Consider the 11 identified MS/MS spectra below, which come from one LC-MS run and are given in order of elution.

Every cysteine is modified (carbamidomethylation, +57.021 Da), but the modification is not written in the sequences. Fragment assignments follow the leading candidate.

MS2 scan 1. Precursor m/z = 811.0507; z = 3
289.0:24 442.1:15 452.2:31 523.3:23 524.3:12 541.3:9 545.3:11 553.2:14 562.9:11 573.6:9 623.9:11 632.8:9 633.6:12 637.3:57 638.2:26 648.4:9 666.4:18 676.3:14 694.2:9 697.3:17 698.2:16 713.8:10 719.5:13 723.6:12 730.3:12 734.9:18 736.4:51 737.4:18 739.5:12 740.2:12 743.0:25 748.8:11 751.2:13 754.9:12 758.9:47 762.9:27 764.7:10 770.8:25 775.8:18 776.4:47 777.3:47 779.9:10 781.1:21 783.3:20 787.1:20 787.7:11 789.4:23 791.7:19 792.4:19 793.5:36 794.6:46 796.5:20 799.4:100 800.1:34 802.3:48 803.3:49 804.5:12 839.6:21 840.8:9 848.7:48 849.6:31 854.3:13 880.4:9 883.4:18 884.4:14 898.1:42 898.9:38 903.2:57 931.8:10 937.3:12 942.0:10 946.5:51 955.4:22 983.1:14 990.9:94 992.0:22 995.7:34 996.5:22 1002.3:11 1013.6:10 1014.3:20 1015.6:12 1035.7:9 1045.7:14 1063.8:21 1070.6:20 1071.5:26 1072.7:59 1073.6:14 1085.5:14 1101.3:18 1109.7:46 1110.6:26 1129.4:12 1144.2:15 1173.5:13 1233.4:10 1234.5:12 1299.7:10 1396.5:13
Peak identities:
mz,ion
289.0,y2
452.2,y3
523.3,y4
637.3,y5
736.4,y6
995.7,y18++
1109.7,y20++
442.1,b4
541.3,b5
848.7,b16++
898.1,b17++
990.9,b19++
638.2,y5 13C
737.4,y6 13C
Ranked matches:
1) NVEVVSYDTKGDSTEAVNAYNR	0.99
Neutral mass: 2430.130 Da
Order taken from the database: N1-V2, E3-V4, S6-A16, N21-R22

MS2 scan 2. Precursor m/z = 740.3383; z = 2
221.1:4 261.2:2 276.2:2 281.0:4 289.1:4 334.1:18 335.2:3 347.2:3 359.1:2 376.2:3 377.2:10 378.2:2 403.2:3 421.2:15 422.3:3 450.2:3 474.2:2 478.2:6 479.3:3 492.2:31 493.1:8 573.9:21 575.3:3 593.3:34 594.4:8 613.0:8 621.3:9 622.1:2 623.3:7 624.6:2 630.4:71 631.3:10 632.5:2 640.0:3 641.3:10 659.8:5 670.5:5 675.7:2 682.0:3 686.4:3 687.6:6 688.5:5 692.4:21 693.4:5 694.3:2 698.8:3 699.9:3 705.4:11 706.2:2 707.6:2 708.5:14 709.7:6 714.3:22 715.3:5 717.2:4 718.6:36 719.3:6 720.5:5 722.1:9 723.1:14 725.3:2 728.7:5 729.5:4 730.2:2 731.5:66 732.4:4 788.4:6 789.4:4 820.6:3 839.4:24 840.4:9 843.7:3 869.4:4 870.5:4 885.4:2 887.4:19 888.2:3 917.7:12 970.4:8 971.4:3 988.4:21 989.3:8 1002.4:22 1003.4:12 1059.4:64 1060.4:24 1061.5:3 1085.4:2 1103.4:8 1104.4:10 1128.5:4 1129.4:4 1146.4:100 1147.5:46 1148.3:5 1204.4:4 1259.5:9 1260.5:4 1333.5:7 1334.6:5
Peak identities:
mz,ion
276.2,y2
377.2,y3
492.2,y4
593.3,y5
692.4,y6
839.4,y7
1002.4,y8
1059.4,y9
1146.4,y10
573.9,y10++
1259.5,y11
630.4,y11++
221.1,b2
334.1,b3
421.2,b4
478.2,b5
641.3,b6
788.4,b7
887.4,b8
988.4,b9
1103.4,b10
1204.4,b11
1333.5,b12
359.1,y3-H2O
474.2,y4-H2O
575.3,y5-H2O
1128.5,y10-H2O
621.3,y11-H2O++
403.2,b4-H2O
623.3,b6-H2O
869.4,b8-H2O
970.4,b9-H2O
1085.4,b10-H2O
450.2,a5
731.5,precursor-H2O++
378.2,y3 13C
422.3,b4 13C
493.1,y4 13C
594.4,y5 13C
693.4,y6 13C
789.4,b7 13C
840.4,y7 13C
888.2,b8 13C
971.4,b9-H2O 13C
989.3,b9 13C
1003.4,y8 13C
1060.4,y9 13C
1147.5,y10 13C
1260.5,y11 13C
1334.6,b12 13C
Ranked matches:
1) GYLSGYM[Oxidation]VTDTEK	0.99
Neutral mass: 1478.662 Da
Order taken from the database: G1-Y2

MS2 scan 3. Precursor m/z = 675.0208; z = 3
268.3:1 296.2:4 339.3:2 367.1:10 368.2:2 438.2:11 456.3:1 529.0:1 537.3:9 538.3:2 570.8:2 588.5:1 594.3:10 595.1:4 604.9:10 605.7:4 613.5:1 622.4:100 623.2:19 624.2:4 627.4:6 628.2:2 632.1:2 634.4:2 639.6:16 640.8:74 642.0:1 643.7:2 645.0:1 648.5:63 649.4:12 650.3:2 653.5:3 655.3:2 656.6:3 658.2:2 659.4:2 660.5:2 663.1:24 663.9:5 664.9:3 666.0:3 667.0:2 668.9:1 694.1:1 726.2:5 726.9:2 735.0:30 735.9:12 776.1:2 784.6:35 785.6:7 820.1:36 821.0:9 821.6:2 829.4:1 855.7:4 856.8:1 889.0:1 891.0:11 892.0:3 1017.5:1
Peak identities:
mz,ion
627.4,y13++
735.0,y15++
784.6,y16++
820.1,y17++
855.7,y18++
891.0,y19++
594.3,y19+++
632.1,y20+++
296.2,b3-H2O
367.1,b4-H2O
438.2,b5-H2O
537.3,b6-H2O
368.2,b4-H2O 13C
538.3,b6-H2O 13C
Ranked matches:
1) EIAAAVNTPLVLHGGSSSGDK	0.90
Neutral mass: 2022.041 Da
Order taken from the database: N7-T8, P9-K21

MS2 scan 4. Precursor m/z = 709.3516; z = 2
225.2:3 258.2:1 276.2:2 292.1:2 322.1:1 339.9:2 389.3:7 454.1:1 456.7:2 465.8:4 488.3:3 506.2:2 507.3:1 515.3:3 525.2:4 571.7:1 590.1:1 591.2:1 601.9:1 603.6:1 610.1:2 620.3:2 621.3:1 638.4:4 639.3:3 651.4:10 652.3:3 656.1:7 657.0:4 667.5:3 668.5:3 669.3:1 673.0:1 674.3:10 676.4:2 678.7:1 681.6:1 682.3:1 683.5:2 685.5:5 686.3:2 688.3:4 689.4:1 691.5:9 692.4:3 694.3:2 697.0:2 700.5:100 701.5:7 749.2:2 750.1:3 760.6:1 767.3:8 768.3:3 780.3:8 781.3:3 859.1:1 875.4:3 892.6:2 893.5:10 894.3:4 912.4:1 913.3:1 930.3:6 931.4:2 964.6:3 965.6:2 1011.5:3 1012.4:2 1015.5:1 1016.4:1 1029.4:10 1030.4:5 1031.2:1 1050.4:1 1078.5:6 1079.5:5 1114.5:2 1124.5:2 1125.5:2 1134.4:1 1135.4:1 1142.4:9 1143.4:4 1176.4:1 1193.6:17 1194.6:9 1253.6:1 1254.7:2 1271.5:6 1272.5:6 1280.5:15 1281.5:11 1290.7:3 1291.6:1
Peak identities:
mz,ion
276.2,y2
389.3,y3
488.3,y4
651.4,y5
780.3,y6
893.5,y7
964.6,y8
1078.5,y9
1193.6,y10
1280.5,y11
525.2,b5
767.3,b7
930.3,b8
1029.4,b9
1142.4,b10
1271.5,b11
875.4,y7-H2O
620.3,b6-H2O
1011.5,b9-H2O
1124.5,b10-H2O
700.5,precursor-H2O++
652.3,y5 13C
768.3,b7 13C
781.3,y6 13C
894.3,y7 13C
931.4,b8 13C
965.6,y8 13C
1030.4,b9 13C
1079.5,y9 13C
1143.4,b10 13C
1194.6,y10 13C
1272.5,b11 13C
1281.5,y11 13C
Ranked matches:
1) HSDNAIEYVLEK	0.99
From protein: Ribonuclease 3 (rnc, A0AAC9QVT4)
Neutral mass: 1416.689 Da
Order taken from the database: none

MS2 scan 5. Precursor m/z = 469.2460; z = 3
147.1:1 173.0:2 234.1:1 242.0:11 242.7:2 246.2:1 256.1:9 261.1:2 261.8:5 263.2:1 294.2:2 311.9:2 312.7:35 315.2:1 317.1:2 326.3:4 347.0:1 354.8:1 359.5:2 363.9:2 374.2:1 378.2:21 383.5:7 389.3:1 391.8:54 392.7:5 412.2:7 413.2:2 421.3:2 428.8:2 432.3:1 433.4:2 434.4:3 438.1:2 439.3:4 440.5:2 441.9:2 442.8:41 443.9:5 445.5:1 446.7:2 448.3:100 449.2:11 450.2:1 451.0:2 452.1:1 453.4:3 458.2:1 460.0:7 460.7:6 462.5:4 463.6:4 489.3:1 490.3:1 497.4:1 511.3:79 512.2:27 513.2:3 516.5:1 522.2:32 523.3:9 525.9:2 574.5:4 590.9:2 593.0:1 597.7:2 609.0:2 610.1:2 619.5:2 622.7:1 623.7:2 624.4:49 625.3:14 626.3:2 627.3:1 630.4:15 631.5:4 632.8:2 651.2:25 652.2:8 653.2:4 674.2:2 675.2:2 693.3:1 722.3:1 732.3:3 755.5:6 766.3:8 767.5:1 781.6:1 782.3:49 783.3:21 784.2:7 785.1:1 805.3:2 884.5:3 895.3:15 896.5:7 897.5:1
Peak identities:
mz,ion
522.2,y4
651.2,y5
782.3,y6
391.8,y6++
895.3,y7
448.3,y7++
412.2,b4
511.3,b5
256.1,b5++
624.4,b6
312.7,b6++
755.5,b7
378.2,b7++
884.5,b8
442.8,b8++
630.4,b11++ or y11-H2O++
413.2,b4 13C
512.2,b5 13C
523.3,y4 13C
625.3,b6 13C
652.2,y5 13C
783.3,y6 13C
896.5,y7 13C
Ranked matches:
1) KADPVIMEPMFK	0.99
Neutral mass: 1404.716 Da
Order taken from the database: K1-P4, P9-K12

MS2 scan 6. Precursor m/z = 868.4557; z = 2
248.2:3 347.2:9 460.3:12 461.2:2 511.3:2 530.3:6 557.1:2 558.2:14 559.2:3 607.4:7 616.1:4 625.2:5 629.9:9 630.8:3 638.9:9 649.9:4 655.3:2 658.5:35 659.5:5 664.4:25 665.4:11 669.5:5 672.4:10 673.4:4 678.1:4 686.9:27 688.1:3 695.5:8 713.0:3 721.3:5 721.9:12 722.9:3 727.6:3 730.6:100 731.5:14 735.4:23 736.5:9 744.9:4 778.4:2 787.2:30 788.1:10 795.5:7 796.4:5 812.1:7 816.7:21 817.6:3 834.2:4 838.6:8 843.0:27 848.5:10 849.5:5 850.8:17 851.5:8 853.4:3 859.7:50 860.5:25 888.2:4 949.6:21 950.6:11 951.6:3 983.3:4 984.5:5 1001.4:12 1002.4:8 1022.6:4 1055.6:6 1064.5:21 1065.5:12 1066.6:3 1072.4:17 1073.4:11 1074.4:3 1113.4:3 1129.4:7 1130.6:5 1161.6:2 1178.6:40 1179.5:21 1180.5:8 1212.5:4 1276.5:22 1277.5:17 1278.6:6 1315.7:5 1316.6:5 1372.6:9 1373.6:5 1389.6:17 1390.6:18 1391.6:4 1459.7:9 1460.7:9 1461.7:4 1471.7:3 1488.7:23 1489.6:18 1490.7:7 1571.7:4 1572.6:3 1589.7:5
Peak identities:
mz,ion
248.2,y2
347.2,y3
460.3,y4
607.4,y5
664.4,y6
735.4,y7
848.5,y8
949.6,y9
1064.5,y10
1178.6,y11
1315.7,y12
658.5,y12++
1372.6,y13
686.9,y13++
1459.7,y14
730.6,y14++
558.2,b5
672.4,b6
787.2,b7
888.2,b8
1001.4,b9
1072.4,b10
1129.4,b11
1276.5,b12
638.9,b12++
1389.6,b13
695.5,b13++
1488.7,b14
1589.7,b15
1161.6,y11-NH3
655.3,b6-NH3
983.3,b9-H2O
1471.7,b14-NH3
1571.7,b15-H2O
530.3,a5
1460.7,a14
859.7,precursor-H2O++
461.2,y4 13C
559.2,b5 13C
665.4,y6 13C
673.4,b6 13C
736.5,y7 13C
788.1,b7 13C
849.5,y8 13C
950.6,y9 13C
1002.4,b9 13C
1065.5,y10 13C
1073.4,b10 13C
1130.6,b11 13C
1179.5,y11 13C
1277.5,b12 13C
1316.6,y12 13C
1373.6,y13 13C
1390.6,b13 13C
1489.6,b14 13C
1572.6,b15-H2O 13C
Ranked matches:
1) YLSGHNDTLAGFLVTK	0.99
Neutral mass: 1734.897 Da
Order taken from the database: Y1-L2

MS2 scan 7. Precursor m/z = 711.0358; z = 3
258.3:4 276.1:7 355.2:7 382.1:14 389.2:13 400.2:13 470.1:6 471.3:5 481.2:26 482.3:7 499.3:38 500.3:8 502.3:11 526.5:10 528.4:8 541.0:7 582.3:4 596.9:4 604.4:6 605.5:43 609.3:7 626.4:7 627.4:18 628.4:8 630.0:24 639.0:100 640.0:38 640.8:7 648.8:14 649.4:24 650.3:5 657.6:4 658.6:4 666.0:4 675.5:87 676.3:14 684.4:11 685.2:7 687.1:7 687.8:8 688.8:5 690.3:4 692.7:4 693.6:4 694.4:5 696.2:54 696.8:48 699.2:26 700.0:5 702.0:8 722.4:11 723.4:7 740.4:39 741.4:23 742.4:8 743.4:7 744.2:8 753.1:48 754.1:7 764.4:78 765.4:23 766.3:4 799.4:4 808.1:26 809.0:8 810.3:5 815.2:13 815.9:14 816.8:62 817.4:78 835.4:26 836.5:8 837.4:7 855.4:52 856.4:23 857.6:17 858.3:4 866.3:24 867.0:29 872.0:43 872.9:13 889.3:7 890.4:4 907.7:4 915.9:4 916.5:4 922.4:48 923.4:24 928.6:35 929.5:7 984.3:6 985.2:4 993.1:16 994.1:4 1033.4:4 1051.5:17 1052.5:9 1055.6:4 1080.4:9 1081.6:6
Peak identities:
mz,ion
276.1,y2
389.2,y3
502.3,y4
649.4,y5
764.4,y6
835.4,y7
922.4,y8
1051.5,y9
526.5,y9++
639.0,y11++
696.2,y12++
753.1,y13++
816.8,y14++
866.3,y15++
400.2,b5
499.3,b6
627.4,b7
740.4,b8
855.4,b9
1080.4,b11
605.5,b12++
648.8,b13++
684.4,b14++
815.2,b16++
872.0,b17++
928.6,b18++
993.1,b19++
630.0,y11-H2O++
481.2,b6-H2O
609.3,b7-H2O
722.4,b8-H2O
675.5,b14-H2O++
482.3,b6-H2O 13C
500.3,b6 13C
628.4,b7 13C
650.3,y5 13C
741.4,b8 13C
765.4,y6 13C
836.5,y7 13C
856.4,b9 13C
923.4,y8 13C
1052.5,y9 13C
1081.6,b11 13C
Ranked matches:
1) AAGTVVQLDPQESADFLLEK	0.99
From protein: Electron transfer flavoprotein small subunit (B2M23_01175, A0AAC9W1U6)
Neutral mass: 2130.086 Da
Order taken from the database: A1-V5, P10-Q11

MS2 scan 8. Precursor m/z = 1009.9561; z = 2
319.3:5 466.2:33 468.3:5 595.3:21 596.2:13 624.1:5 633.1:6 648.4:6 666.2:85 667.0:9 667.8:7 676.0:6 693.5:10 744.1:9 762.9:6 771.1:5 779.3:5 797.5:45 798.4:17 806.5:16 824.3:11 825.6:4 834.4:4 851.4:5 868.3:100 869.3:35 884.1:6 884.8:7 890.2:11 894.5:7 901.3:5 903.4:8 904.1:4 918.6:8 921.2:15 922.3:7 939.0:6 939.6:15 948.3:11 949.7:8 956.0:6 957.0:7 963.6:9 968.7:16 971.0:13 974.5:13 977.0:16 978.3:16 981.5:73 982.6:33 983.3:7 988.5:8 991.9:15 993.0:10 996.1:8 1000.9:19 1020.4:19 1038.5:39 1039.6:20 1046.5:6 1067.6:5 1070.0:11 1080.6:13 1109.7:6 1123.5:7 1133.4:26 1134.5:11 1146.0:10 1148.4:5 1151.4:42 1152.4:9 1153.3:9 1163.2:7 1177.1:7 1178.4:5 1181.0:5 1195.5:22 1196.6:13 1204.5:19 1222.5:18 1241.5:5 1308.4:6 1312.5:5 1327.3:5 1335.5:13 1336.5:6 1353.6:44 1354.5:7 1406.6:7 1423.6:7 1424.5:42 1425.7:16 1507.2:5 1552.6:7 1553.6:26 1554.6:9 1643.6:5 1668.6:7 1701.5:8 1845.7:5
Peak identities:
mz,ion
319.3,y3
466.2,y4
595.3,y5
666.2,y6
797.5,y7
868.3,y8
981.5,y9
1080.6,y10
1195.5,y11
1423.6,y13
1552.6,y14
834.4,y15++
884.8,y16++
824.3,b7
1038.5,b9
1151.4,b10
1222.5,b11
1353.6,b12
1424.5,b13
1553.6,b14
779.3,y7-H2O
851.4,y8-NH3
921.2,b8-H2O
1020.4,b9-H2O
1133.4,b10-H2O
1204.5,b11-H2O
1335.5,b12-H2O
1123.5,a10
1000.9,precursor-H2O++
798.4,y7 13C
869.3,y8 13C
982.6,y9 13C
1039.6,b9 13C
1134.5,b10-H2O 13C
1152.4,b10 13C
1196.6,y11 13C
1336.5,b12-H2O 13C
1354.5,b12 13C
1425.7,b13 13C
1554.6,b14 13C
Ranked matches:
1) SYTDEDLDVIAMAEFGSR	0.99
From protein: TetR family transcriptional regulator (B2M23_12545, A0AAC9W346)
Neutral mass: 2017.898 Da
Order taken from the database: S1-Y2, D6-L7, G16-R18

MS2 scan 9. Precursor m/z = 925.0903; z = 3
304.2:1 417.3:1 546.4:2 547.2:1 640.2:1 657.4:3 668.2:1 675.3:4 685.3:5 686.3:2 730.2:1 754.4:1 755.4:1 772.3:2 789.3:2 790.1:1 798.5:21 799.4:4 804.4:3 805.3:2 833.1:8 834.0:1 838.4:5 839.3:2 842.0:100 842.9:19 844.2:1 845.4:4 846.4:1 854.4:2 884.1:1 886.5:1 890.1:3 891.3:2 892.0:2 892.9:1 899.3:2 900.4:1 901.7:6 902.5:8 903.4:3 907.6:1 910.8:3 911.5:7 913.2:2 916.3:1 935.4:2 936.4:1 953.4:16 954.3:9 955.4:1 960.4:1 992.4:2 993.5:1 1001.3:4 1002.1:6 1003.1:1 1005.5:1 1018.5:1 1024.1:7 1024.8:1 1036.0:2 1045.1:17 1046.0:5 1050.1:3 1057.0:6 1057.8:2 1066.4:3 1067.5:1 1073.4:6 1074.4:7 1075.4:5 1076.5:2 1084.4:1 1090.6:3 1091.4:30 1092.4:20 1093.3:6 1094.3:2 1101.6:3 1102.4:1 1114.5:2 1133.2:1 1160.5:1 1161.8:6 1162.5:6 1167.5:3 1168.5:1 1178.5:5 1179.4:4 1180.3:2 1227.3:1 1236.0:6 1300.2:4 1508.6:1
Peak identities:
mz,ion
675.3,y5
838.4,y6
953.4,y7
1066.4,y8
1167.5,y9
798.5,y13++
842.0,y14++
1001.3,y17++
1045.1,y18++
1101.6,y19++
685.3,b5
772.3,b6
992.4,b8
1091.4,b9
1178.5,b10
854.4,b15++
1050.1,b18++
1114.5,b19++
1300.2,b22++
833.1,y14-H2O++
1073.4,b9-H2O
1074.4,b9-NH3
845.4,b15-H2O++
686.3,b5 13C
839.3,y6 13C
954.3,y7 13C
993.5,b8 13C
1067.5,y8 13C
1075.4,b9-NH3 13C
1092.4,b9 13C
1168.5,y9 13C
1179.4,b10 13C
Ranked matches:
1) YFNFISYGVSPDSETIDYEELER	0.99
Neutral mass: 2772.249 Da
Order taken from the database: Y1-F4, Y7-G8, P11-E14, E20-E22

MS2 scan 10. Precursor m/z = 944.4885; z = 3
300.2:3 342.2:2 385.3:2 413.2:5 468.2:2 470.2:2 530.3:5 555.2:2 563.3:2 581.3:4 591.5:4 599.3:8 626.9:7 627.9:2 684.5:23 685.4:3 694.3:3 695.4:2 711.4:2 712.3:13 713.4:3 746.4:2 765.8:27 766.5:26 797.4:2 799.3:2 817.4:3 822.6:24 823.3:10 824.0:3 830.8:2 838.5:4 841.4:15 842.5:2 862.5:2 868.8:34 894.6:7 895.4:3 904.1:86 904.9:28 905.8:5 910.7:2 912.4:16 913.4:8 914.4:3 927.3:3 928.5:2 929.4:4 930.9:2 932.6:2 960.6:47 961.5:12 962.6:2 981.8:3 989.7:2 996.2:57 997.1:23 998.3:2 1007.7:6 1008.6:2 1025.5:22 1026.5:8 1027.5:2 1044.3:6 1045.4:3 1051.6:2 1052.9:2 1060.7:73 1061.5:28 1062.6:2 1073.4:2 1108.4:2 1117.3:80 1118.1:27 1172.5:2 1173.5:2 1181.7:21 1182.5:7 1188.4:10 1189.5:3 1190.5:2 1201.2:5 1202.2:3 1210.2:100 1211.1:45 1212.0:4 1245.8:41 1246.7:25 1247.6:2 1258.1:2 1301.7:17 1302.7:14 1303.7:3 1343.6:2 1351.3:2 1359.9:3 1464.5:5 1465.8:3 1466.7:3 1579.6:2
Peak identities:
mz,ion
530.3,y5
626.9,y12++
684.5,y13++
765.8,y14++
822.6,y15++
904.1,y16++
960.6,y17++
996.2,y18++
1060.7,y19++
1117.3,y20++
1210.2,y22++
1245.8,y23++
868.8,y24+++
1359.9,y25++
342.2,b3
413.2,b4
470.2,b5
599.3,b6
712.3,b7
841.4,b8
912.4,b9
1025.5,b10
1188.4,b11
1301.7,b12
1258.1,b23++
1172.5,y21-H2O++
581.3,b6-H2O
694.3,b7-H2O
823.3,b8-H2O
1181.7,y21++ or y11
713.4,b7 13C
842.5,b8 13C
913.4,b9 13C
1189.5,b11 13C
1302.7,b12 13C
Ranked matches:
1) LDLAGELEAIYLYDAHVQATDNVVAK	0.99
Neutral mass: 2830.444 Da
Order taken from the database: A15-D21, N22-V23, V24-K26

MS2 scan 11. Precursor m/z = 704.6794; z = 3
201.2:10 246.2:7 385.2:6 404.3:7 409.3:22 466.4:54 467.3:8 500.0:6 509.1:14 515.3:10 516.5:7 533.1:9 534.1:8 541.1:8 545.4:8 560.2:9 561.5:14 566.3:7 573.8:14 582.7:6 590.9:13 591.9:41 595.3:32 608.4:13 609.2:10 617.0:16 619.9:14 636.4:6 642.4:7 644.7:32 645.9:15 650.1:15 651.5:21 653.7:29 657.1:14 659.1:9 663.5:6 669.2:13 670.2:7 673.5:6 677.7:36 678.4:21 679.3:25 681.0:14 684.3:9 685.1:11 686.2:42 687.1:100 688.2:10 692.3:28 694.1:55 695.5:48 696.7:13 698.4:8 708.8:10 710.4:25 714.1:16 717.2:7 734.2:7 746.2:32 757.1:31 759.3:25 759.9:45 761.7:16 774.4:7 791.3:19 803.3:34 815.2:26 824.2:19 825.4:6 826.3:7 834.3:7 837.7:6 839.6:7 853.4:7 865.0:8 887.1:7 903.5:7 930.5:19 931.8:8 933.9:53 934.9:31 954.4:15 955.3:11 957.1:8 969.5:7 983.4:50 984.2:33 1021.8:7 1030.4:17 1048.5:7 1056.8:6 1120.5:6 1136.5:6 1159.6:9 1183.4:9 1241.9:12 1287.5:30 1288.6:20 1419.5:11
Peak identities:
mz,ion
246.2,y2
409.3,y3
466.4,y4
595.3,y5
954.4,y8
591.9,y10++
930.5,b8
515.3,b9++
1287.5,b11
644.7,b11++
759.3,b13++
824.2,b14++
933.9,b16++
983.4,b17++
582.7,y10-H2O++
698.4,b6-H2O
803.3,a7
467.3,y4 13C
955.3,y8 13C
1288.6,b11 13C
Ranked matches:
1) LINDPYDVVEEMVEGYVK	0.99
Neutral mass: 2111.016 Da
Order taken from the database: L1-V8, M12-V13

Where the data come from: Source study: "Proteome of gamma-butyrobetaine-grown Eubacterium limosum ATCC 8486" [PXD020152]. The sample was prepared from Eubacterium limosum. Proteome of Eubacterium limosum grown on gamma-butyrobetaine to identify enzymes for its demethylation. Four biological replicate cultures were analyzed; comparison to lactate-grown cells comes from earlier datasets. Recorded for this sample: strain: ATCC 8486; genome: CP019962.1; material: cells; treatment: gamma-butyrobetaine as growth substrate; dose: 50 mM; medium: defined anaerobic low salt medium. The protease here was trypsin. Measured on Orbitrap Fusion. Low-resolution MS/MS; allow 0.5 m/z on fragment masses.